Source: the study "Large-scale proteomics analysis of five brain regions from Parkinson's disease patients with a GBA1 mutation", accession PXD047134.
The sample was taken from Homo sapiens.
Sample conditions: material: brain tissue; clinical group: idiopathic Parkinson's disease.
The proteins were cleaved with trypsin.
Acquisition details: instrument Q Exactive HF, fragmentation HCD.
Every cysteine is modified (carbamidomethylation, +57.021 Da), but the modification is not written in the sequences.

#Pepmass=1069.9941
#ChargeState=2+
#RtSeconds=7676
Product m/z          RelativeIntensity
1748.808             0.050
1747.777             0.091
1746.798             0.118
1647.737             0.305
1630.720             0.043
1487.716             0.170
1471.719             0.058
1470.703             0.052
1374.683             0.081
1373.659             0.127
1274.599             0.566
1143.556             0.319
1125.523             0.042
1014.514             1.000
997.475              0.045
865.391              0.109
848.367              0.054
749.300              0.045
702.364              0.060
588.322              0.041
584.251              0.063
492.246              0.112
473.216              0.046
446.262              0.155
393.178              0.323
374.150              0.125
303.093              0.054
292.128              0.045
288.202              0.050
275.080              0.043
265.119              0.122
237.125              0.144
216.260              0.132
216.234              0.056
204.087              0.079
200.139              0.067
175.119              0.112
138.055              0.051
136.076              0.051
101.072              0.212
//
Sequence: TYQVCNVMEPSQNNWLR
Certainty: confident, 99%
Elemental formula: C91H139N27O29S2
Calculated monoisotopic mass: 2137.9673 Da
Explained intensity: 83%
Order not shown by the fragments: T1-Y2, P10-Q12, N14-W15
Peak labels: Imm-Q (101.072), Imm-Y (136.076), y1 (175.119), a2 (237.125), b2 (265.119), internal-CN (275.080), y2 (288.202), internal-YQ (292.128), internal-VCN (374.150), b3 (393.178), internal-VCNV (473.216), b4 (492.246), y4 (588.322), y5 (702.364), b6-NH3 (749.300), b7-NH3 (848.367), b7 (865.391), y8-NH3 (997.475), y8 (1014.514), y9 (1143.556), y10 (1274.599), y11 (1373.659), y12-NH3 (1470.703), y12-NH3 M+1 (1471.719), y12 (1487.716), y13-NH3 (1630.720), y13 (1647.737), y14 (1746.798)